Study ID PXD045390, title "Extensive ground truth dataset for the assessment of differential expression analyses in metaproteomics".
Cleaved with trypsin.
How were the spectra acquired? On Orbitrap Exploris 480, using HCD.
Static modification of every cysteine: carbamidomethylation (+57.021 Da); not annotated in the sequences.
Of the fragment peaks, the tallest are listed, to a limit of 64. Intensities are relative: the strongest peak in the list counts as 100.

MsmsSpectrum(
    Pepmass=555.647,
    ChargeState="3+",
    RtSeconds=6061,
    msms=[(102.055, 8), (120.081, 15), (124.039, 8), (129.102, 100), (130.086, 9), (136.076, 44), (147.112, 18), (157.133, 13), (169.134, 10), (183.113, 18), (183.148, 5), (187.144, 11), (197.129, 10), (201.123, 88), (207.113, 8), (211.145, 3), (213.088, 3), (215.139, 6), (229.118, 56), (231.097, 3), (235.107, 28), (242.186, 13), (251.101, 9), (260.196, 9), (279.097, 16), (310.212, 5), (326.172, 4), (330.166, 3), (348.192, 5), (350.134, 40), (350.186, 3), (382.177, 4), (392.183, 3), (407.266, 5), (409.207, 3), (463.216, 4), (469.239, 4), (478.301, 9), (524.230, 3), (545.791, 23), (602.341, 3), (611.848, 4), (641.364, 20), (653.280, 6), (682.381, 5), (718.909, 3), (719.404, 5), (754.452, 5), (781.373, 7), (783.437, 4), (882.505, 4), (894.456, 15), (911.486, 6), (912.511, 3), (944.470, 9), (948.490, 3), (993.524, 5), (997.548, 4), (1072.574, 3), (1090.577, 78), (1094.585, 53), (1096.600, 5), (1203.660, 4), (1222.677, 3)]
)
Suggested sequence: VETLKPDGAIYAFLK
Conf.: 65%
Other candidates: VETLKPDGALYAFLK (30%)
Mass alone cannot separate the I and L versions.
Peak labels (best match): 129.102 [y_1-H2O]; 201.123 [a_2]; 229.118 [b_2]; 1094.585 [y_10]; 136.076 [imm. Y]; 235.107 [internal-YA]; 641.364 [y_5]; 147.112 [y_1]; 894.456 [b_9-NH3]; 120.081 [imm. F]; 242.186 [y_2-H2O]; 187.144 [internal-TL-CO]; 197.129 [internal-TL-H2O]; 260.196 [y_2]; 130.086 [y_1-NH3]; 478.301 [y_4]; 102.055 [imm. E]; 207.113 [internal-YA-CO]; 215.139 [internal-TL]; 911.486 [b_9]; 407.266 [y_3]; 348.192 [internal-AIY]; 754.452 [y_6]; 611.848 [y_11^2]; 882.505 [y_8]; 382.177 [internal-YAF]; 1222.677 [y_11]; 231.097 [internal-ET]; 718.909 [y_13^2]; 213.088 [internal-PD]; 330.166 [b_3]
Probably mixed in: LDYAIPVLKEDFDK/3 at m/z 555.96, with 392.183 [b_3]; 409.207 [y_3]; 463.216 [b_4]; 524.230 [y_4]; 653.280 [y_5]; 781.373 [y_6]; 993.524 [y_8]; 1090.577 [y_9]; 1203.660 [y_10]